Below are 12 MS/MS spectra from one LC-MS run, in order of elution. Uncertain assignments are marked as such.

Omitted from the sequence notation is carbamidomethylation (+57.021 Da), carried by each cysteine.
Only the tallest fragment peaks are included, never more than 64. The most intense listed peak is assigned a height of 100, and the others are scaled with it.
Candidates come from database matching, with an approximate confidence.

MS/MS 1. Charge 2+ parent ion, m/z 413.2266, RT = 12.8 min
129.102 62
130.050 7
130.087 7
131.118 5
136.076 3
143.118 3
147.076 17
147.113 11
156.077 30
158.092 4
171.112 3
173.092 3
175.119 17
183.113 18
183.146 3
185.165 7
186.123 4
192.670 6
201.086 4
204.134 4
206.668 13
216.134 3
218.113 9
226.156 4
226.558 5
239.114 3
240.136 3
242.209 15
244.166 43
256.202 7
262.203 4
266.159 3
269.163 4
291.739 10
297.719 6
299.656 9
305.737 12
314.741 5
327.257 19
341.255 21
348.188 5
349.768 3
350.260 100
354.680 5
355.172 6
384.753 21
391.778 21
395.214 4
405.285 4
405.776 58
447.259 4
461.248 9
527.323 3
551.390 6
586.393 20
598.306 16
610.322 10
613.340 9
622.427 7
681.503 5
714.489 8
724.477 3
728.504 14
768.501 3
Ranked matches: {"SKYVGSGK": "75%"}
Assignments:
  129.102 y1-18
  130.087 y1-17
  136.076 Imm-Y
  147.113 y1
  186.123 y2-18
  204.134 y2
  216.134 b2
  348.188 y4
  447.259 y5
  610.322 y6

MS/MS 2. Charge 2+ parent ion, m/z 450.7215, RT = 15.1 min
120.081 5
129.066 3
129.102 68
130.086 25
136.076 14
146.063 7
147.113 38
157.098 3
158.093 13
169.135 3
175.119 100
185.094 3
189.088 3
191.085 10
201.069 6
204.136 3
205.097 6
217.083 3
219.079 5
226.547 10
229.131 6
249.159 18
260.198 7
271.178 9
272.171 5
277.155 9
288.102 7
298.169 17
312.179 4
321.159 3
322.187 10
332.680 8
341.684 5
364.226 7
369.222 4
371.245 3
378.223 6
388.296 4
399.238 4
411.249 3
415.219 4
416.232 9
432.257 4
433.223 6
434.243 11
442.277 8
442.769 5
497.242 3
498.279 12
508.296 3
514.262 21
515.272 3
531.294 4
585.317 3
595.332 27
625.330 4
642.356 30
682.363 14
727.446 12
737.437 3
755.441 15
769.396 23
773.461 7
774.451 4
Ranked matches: {"MSSPSVHR": "99%"}
Assignments:
  158.093 y1-17
  175.119 y1
  191.085 a2
  201.069 b2-18
  219.079 b2
  288.102 b3-18
  298.169 y5^2
  312.179 y2
  332.680 y6-18^2
  341.684 y6^2
  411.249 y3
  498.279 y4
  595.332 y5
  682.363 y6
  769.396 y7

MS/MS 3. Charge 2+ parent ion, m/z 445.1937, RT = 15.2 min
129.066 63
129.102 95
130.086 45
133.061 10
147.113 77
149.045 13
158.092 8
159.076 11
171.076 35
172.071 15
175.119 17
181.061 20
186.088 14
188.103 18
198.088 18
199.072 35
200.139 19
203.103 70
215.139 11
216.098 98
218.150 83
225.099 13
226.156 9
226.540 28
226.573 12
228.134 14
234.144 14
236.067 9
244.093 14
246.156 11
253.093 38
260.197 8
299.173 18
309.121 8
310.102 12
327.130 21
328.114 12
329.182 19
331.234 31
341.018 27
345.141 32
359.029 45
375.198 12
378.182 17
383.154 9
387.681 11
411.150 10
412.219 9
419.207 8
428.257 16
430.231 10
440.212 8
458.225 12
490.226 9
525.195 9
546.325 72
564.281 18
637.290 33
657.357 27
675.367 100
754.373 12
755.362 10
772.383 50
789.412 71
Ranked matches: {"DHFDEAR": "90%"}
Assignments:
  158.092 y1-17
  175.119 y1
  225.099 a2
  246.156 y2
  253.093 b2
  375.198 y3
  387.681 y6^2
  490.226 y4
  637.290 y5

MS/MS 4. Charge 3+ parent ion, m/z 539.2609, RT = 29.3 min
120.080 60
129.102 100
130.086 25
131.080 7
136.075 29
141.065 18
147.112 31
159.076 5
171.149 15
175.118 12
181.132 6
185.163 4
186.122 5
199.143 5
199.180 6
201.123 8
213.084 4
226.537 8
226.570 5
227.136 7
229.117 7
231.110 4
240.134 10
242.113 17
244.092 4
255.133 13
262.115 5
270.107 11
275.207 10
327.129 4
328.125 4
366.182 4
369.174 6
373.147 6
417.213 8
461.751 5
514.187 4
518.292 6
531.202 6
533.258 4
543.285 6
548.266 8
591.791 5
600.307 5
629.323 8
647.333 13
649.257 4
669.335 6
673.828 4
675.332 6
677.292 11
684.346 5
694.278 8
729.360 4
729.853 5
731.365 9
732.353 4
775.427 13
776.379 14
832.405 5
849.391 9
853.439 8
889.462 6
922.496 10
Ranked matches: {"GTE[-18.0106]FNYFKENEKK": "75%", "GT[-18.0106]EFNYFKENEKK": "10%"}
Assignments, taking the likeliest candidate:
  120.080 Imm-F
  129.102 y1-18
  130.086 y1-17
  131.080 a2
  136.075 Imm-Y
  141.065 b2-18
  147.112 y1
  159.076 b2
  213.084 internal TE[-18.0106]
  242.113 a3
  244.092 internal EN
  270.107 b3
  275.207 y2
  373.147 internal E[-18.0106]FN
  461.751 y7^2
  514.187 b5-17
  518.292 y4
  533.258 precursor-18^3
  543.285 y8^2
  591.791 y9-17^2
  600.307 y9^2
  629.323 y5-18
  647.333 y5
  673.828 y10^2
  694.278 b6
  729.360 y11^2
  775.427 y6
  922.496 y7

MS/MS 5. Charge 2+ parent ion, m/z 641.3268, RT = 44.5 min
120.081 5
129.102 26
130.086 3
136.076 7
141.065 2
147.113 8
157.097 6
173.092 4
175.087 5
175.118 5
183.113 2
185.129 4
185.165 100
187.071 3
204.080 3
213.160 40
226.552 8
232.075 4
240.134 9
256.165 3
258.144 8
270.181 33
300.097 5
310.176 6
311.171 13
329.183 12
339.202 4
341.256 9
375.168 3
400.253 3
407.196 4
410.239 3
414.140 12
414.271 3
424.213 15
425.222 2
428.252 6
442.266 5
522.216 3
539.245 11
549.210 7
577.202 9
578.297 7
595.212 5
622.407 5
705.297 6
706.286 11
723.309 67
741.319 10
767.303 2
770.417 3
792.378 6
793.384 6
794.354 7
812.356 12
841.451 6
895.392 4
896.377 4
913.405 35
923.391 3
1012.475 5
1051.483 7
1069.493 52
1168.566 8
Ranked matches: {"IVGVTAW[+15.9949]DNYK": "90%"}
Assignments:
  129.102 y1-18
  130.086 y1-17
  136.076 Imm-Y
  147.113 y1
  157.097 internal VG
  173.092 internal TA
  185.165 a2
  213.160 b2
  240.134 internal GVT-18
  256.165 internal VGV
  258.144 internal GVT
  270.181 b3
  310.176 y2
  329.183 internal GVTA
  375.168 internal TAW[+15.9949]
  407.196 y3-17
  522.216 y4-17
  539.245 y4
  595.212 internal W[+15.9949]DNY
  723.309 y5-18
  741.319 y5
  794.354 y6-18
  812.356 y6
  895.392 y7-18
  896.377 y7-17
  913.405 y7
  1012.475 y8
  1051.483 y9-18
  1069.493 y9
  1168.566 y10

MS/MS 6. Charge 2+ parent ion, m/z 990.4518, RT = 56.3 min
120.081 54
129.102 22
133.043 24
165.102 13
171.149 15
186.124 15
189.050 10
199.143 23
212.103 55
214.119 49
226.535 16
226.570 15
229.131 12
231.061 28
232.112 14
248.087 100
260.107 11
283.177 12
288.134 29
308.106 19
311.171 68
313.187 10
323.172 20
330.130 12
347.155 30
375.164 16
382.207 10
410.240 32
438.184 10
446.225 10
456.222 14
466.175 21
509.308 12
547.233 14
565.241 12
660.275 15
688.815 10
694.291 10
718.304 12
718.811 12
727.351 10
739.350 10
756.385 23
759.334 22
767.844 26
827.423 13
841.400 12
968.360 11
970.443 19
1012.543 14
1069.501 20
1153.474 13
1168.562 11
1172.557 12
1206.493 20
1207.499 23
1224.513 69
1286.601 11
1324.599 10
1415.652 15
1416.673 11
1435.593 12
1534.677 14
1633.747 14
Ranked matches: {"GTFCVENCGKAPNVVVND": "99%"}
Assignments:
  120.081 Imm-F
  133.043 Imm-C(cam)
  171.149 internal VV-28
  186.124 internal GK
  199.143 internal VV
  212.103 internal PN
  214.119 internal NV
  231.061 y2-17
  232.112 internal CV-28
  248.087 y2
  260.107 internal CV
  288.134 b3-18
  308.106 internal FC
  311.171 internal PNV
  313.187 internal NVV
  330.130 y3-17
  347.155 y3
  382.207 internal APNV
  410.240 internal PNVV
  446.225 y4
  466.175 b4
  509.308 internal PNVVV
  547.233 b5-18
  565.241 b5
  694.291 b6
  718.304 b13^2
  718.811 b13^2 M+1
  739.350 y7-17
  756.385 y7
  759.334 b14-17^2
  767.844 b14^2
  827.423 y8
  968.360 b8
  1012.543 y10
  1153.474 b10
  1172.557 y11
  1206.493 b11-18
  1207.499 b11-17
  1224.513 b11
  1286.601 y12
  1415.652 y13
  1435.593 b13
  1534.677 b14
  1633.747 b15

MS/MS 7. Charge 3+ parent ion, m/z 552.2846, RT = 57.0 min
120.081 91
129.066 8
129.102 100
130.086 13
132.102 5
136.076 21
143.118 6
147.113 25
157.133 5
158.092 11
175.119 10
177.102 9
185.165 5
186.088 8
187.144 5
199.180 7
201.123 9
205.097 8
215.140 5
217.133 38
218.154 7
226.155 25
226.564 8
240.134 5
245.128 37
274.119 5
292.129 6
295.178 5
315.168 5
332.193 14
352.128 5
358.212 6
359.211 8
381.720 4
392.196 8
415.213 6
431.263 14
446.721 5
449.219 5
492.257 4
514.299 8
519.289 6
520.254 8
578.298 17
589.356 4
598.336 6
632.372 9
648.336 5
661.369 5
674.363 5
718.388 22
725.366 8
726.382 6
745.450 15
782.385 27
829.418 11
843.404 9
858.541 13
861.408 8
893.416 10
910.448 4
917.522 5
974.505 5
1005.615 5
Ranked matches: {"PKPFFGAQGFM[+15.9949]VNAK": "99%"}
Assignments:
  120.081 Imm-F
  129.102 y1-18
  130.086 y1-17
  147.113 y1
  201.123 y2-17
  218.154 y2
  226.155 b2
  315.168 y3-17
  332.193 y3
  392.196 internal PFF
  431.263 y4
  449.219 internal PFFG
  514.299 y5-64
  520.254 internal PFFGA
  578.298 y5
  661.369 y6-64
  674.363 b6
  718.388 y7-64
  725.366 y6
  782.385 y7
  893.416 y8-17
  910.448 y8
  974.505 y10-64

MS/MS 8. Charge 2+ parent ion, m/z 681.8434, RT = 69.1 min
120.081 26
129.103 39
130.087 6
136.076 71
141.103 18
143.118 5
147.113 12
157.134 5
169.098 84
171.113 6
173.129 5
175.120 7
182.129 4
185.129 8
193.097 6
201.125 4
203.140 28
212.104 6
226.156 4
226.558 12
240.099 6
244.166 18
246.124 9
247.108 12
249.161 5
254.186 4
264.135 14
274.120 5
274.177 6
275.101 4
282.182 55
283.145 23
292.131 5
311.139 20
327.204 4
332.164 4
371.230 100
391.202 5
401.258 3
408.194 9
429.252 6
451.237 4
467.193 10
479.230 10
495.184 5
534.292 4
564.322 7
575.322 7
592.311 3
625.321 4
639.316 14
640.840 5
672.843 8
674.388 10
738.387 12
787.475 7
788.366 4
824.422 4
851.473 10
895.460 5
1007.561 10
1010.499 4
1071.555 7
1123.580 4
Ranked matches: {"QYGYLVTFM[+15.9949]PK": "99%"}
Assignments:
  120.081 Imm-F
  129.103 y1-18
  130.087 y1-17
  136.076 Imm-Y
  147.113 y1
  226.156 y2-18
  244.166 y2
  264.135 a2
  274.120 b2-18
  275.101 b2-17
  292.131 b2
  327.204 y3-64
  391.202 y3
  495.184 b4-17
  575.322 y5-64
  639.316 y5
  672.843 precursor-18^2
  674.388 y6-64
  738.387 y6
  787.475 y7-64
  851.473 y7
  1007.561 y9-64
  1071.555 y9

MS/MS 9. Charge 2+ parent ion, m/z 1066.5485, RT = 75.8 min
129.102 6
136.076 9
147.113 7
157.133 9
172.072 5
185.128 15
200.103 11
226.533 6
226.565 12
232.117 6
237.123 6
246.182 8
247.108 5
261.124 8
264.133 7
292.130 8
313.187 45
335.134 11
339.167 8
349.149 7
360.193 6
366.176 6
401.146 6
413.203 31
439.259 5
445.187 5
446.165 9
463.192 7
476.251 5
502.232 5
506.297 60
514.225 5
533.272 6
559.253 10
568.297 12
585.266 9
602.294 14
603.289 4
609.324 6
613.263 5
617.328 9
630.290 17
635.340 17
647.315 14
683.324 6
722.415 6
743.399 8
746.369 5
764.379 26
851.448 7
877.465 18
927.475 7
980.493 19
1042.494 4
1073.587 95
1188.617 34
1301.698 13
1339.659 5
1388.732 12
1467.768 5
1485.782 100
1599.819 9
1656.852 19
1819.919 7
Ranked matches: {"LAQYGNPSLDPVIEEPYVK": "99%"}
Assignments:
  129.102 y1-18
  136.076 Imm-Y
  147.113 y1
  157.133 a2
  172.072 internal GN
  185.128 b2
  200.103 internal AQ
  246.182 y2
  261.124 internal PY
  264.133 internal QY-28
  292.130 internal QY
  313.187 b3
  335.134 internal YGN
  349.149 internal QYG
  360.193 internal PYV
  413.203 internal PSLD
  439.259 internal PVIE
  463.192 internal QYGN
  476.251 b4
  506.297 y4
  533.272 b5
  568.297 internal PVIEE
  609.324 internal PSLDPV
  617.328 y5-18
  630.290 b6-17
  635.340 y5
  647.315 b6
  743.399 y13^2
  746.369 y6-18
  764.379 y6
  877.465 y7
  1073.587 y9
  1188.617 y10
  1301.698 y11
  1388.732 y12
  1467.768 y13-18
  1485.782 y13
  1599.819 y14
  1656.852 y15
  1819.919 y16

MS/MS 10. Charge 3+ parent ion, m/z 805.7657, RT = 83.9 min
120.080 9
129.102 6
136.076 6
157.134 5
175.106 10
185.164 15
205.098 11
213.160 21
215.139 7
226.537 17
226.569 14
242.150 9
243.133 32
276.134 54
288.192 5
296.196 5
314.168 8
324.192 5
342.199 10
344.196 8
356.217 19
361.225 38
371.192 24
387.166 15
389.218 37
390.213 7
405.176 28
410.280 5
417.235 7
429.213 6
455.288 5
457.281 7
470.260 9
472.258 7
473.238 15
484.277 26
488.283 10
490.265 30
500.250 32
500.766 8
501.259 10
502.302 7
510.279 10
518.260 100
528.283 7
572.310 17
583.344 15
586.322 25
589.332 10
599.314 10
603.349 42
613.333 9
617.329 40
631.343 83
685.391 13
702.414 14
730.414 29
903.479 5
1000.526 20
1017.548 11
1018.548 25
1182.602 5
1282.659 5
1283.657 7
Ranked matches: {"EKGIKPEIEIFEPGMIENALR at M+2": "55%"}
Assignments:
  120.080 Imm-F
  500.766 y9^2
  903.479 y8
  1000.526 y9

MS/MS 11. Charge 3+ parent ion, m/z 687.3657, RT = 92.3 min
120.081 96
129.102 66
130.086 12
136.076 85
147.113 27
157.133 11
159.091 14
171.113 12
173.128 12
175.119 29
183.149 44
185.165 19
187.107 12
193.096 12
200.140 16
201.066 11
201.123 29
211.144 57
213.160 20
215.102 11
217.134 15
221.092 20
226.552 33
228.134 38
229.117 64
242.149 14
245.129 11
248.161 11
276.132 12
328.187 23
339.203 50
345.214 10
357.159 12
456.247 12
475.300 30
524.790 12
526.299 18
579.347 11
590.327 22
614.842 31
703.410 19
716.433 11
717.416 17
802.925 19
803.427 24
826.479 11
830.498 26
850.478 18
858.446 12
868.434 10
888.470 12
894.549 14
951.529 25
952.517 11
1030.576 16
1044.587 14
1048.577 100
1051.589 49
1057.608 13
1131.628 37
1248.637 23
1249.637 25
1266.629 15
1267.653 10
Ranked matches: {"IDVQPLQW[+31.9898]PTFLDATKR": "90%"}
Assignments:
  120.081 Imm-F
  159.091 Imm-W
  175.119 y1
  201.123 a2
  229.117 b2
  328.187 b3
  339.203 internal QPL
  456.247 b4
  475.300 y4
  524.790 y9^2
  590.327 y5
  703.410 y6
  802.925 y13^2
  803.427 y13^2 M+1
  850.478 y7
  858.446 y14-17^2
  951.529 y8
  1030.576 y9-18
  1048.577 y9
  1248.637 y10-18
  1249.637 y10-18 M+1

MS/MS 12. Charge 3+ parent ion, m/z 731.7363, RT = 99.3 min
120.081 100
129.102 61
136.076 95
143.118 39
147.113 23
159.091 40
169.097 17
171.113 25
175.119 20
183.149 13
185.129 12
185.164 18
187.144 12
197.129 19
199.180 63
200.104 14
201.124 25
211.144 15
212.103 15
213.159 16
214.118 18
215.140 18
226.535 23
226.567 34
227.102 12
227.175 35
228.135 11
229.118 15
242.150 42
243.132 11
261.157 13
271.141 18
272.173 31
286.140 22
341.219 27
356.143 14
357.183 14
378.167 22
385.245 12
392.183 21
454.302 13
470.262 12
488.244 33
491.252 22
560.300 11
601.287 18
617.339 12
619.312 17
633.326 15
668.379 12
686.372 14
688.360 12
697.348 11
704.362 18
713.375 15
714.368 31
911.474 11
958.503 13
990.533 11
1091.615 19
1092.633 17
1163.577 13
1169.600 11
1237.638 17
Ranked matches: {"GIDIAFDKELPNVINFLFK": "60%"}
Assignments:
  120.081 Imm-F
  129.102 y1-18
  143.118 a2
  147.113 y1
  171.113 b2
  286.140 b3
  470.262 b5
  617.339 b6
  668.379 y5
  1091.615 y9

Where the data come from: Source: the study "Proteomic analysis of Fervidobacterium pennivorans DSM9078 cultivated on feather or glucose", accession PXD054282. This sample is of Fervidobacterium pennivorans DSM 9078 origin. Sample conditions: strain: DSM 9078; genome: CP003260. Digestion enzyme: trypsin. Analysis was carried out on Orbitrap Exploris 480.